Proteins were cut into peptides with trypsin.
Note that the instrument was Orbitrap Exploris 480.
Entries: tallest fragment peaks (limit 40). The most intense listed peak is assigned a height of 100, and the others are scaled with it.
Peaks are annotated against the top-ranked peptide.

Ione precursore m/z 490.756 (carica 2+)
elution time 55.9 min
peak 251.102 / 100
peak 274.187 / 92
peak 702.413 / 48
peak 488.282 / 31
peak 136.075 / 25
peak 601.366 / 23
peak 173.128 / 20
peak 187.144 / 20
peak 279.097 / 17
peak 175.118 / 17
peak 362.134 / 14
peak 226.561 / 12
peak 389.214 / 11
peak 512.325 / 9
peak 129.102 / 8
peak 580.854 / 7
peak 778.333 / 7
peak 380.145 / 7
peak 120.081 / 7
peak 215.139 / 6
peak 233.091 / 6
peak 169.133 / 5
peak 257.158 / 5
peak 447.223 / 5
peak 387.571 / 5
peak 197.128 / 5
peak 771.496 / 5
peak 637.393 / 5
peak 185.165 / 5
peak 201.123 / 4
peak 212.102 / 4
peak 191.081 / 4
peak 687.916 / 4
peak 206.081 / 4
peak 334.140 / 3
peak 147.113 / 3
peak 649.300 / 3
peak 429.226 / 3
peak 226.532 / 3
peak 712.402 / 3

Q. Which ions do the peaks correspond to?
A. 136.08 (Imm-Y), 175.12 (y1), 187.14 (int. TI-CO), 197.13 (int. TI-H2O), 215.14 (int. TI), 251.10 (a2), 257.16 (y2-NH3), 274.19 (y2), 279.10 (b2), 362.13 (b3-H2O), 380.15 (b3), 389.21 (y3), 488.28 (y4), 601.37 (y5), 702.41 (y6)

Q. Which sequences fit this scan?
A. {"DYTIVDVR": "99%"}